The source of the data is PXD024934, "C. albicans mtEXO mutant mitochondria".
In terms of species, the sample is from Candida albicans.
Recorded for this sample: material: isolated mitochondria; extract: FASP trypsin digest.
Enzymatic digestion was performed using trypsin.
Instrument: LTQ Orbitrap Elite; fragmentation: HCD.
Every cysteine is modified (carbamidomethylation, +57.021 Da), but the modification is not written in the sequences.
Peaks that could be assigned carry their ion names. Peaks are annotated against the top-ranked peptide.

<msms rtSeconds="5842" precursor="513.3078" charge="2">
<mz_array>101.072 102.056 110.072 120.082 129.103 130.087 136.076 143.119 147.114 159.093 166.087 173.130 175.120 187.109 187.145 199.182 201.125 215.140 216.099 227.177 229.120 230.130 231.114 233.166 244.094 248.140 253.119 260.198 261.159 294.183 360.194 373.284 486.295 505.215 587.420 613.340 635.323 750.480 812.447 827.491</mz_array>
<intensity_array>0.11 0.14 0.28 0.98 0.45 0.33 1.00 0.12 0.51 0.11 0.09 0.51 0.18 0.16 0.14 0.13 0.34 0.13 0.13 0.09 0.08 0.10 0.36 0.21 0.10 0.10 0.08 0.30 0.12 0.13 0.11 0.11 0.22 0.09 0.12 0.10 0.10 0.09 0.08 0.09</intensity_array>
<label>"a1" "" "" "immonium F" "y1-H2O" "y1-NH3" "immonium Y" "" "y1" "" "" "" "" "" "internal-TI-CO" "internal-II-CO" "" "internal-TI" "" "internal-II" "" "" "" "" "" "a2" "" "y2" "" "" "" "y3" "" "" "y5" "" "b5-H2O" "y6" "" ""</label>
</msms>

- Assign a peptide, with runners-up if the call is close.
  QFYTIILK
P(correct): 99%

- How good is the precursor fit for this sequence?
  The m/z calculates to 513.3051, so the error is +5.2 ppm.

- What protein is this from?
  Pex8p (PEX8, A0A1D8PJT4), residues 132 to 139.

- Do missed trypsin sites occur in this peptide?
  There are none.